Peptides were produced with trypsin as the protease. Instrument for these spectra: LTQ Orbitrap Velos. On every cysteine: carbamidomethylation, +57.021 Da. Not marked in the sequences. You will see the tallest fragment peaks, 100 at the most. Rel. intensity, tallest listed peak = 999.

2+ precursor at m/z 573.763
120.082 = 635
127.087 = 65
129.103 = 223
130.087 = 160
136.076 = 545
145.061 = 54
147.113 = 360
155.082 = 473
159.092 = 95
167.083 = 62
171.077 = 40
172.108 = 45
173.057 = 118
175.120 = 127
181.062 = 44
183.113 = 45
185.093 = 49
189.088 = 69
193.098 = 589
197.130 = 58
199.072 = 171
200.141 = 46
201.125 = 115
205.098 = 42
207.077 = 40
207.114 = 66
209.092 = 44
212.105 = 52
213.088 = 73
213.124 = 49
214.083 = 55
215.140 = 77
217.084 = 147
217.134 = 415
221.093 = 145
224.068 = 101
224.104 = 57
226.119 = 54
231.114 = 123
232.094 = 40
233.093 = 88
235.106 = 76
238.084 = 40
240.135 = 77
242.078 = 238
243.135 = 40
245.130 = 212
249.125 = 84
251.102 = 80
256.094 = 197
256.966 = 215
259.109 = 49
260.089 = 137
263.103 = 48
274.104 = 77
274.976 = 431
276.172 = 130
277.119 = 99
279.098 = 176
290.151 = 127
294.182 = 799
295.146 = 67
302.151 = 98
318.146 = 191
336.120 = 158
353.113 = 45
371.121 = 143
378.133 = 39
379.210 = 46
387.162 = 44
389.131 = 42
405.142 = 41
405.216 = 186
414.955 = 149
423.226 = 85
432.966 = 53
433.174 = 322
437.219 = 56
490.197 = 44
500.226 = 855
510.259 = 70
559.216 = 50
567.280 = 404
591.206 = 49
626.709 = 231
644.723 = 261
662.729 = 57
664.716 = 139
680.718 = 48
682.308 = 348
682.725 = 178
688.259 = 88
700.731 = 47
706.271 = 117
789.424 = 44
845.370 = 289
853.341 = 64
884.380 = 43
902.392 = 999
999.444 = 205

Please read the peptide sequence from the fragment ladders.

Neutral mass 1145.511 Da (precursor m/z 573.763, 2+).

y series read C-terminus first; origin at water plus a proton (19.018):
y1 147.113: +128.095 = K
y2 294.182: +147.069 = F
y3 423.226: +129.044 = E
y4 510.259: +87.033 = S
y5 567.280: +57.021 = G
y6 682.308: +115.028 = D
y7 845.370: +163.062 = Y
y8 902.392: +57.022 = G
y9 999.444: +97.052 = P
From the last y ion to the intact peptide (MH+): 147.07 = F

Take a proton (1.007) as the start and read the b series from the N-terminus:
b2 245.130: +244.123 = a gap that could be F + P, or L/I + M
b3 302.151: +57.021 = G
b ion 853.341: +551.190 = a gap, left open
Last b ion to whole peptide (MH+, less water): 275.17 = a gap that could be F + K

Spectrum assigned to FPGYDGSEFK (calc. 1145.503 Da).

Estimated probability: 99%
Explained peaks:
902.39 → y(8)
500.23 → y(9)^2+
294.18 → y(2)
120.08 → imm(F)
193.10 → internal-GY-28
136.08 → imm(Y)
155.08 → internal-PG
217.13 → a(2)
567.28 → y(5)
147.11 → y(1)
682.31 → y(6)
433.17 → internal-PGYD
845.37 → y(7)
242.08 → internal-DGS-18
129.10 → y(1)-18
245.13 → b(2)
999.44 → y(9)
256.09 → internal-GSE-18
318.15 → internal-PGY
405.22 → y(3)-18
279.10 → internal-YD
199.07 → internal-SE-18
130.09 → y(1)-17
336.12 → internal-GYD
217.08 → internal-SE
221.09 → internal-GY
260.09 → internal-DGS
276.17 → y(2)-18
173.06 → internal-DG
277.12 → internal-EF
302.15 → b(3)
423.23 → y(3)
249.13 → internal-EF-28
251.10 → internal-YD-28
274.10 → internal-GSE
510.26 → y(4)
189.09 → internal-SE-28
127.09 → internal-PG-28
853.34 → b(8)
145.06 → internal-GS
259.11 → internal-EF-18
490.20 → internal-PGYDG
884.38 → y(8)-18
389.13 → internal-DGSE